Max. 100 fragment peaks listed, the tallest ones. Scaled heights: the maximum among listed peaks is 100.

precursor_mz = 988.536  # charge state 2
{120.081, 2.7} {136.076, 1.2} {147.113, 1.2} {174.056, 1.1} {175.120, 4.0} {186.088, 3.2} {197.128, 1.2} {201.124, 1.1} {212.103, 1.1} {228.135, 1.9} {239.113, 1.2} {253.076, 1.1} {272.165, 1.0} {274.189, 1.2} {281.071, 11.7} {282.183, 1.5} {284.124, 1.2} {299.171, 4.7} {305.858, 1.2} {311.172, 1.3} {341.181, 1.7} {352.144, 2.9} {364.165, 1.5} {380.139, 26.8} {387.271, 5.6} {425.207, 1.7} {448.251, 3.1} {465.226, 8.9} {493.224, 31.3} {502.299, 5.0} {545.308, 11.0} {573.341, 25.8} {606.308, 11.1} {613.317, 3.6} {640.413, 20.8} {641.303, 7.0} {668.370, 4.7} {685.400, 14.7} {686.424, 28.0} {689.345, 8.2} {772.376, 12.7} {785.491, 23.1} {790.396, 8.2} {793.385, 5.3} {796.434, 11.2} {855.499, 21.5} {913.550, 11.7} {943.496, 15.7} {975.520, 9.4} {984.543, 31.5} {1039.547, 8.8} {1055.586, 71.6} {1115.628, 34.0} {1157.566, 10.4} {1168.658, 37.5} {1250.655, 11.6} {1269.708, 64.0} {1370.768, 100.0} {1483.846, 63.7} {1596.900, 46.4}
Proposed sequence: C(pyrocam)HVLLTTIAEGLPVNSIR
Posterior probability: 75%
Neutral mass: 1975.057 Da
Identified fragments:
| m/z | ion |
|---|---|
| 175.120 | y1 |
| 197.128 | int. PV |
| 201.124 | int. SI |
| 253.076 | a2 |
| 281.071 | b2 |
| 311.172 | int. PVN |
| 352.144 | a3 |
| 380.139 | b3 |
| 465.226 | a4 |
| 493.224 | b4 |
| 606.308 | b5 |
| 668.370 | y6-NH3 |
| 685.400 | y6 |
| 689.345 | b6-H2O |
| 790.396 | b7-H2O |
| 855.499 | y8 |
| 984.543 | y9 |
| 1055.586 | y10 |
| 1168.658 | y11 |
| 1269.708 | y12 |
| 1370.768 | y13 |
| 1483.846 | y14 |

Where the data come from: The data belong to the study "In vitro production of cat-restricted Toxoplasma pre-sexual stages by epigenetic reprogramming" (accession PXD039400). Organisms in this study: Homo sapiens and Toxoplasma gondii RH. The sample: strain: RH AP2XII-1 mAID / AP2XI-2 mAID; material: infected human foreskin fibroblast cells; genotype: AP2XII-1 and AP2XI-2 conditional double knockdown (auxin-inducible degron); treatment: indole-3-acetic acid (AP2 depletion); time: 48 h; medium: DMEM with 10% fetal bovine serum. The proteins were cleaved with trypsin. Mass spectrometer used: Q Exactive HF.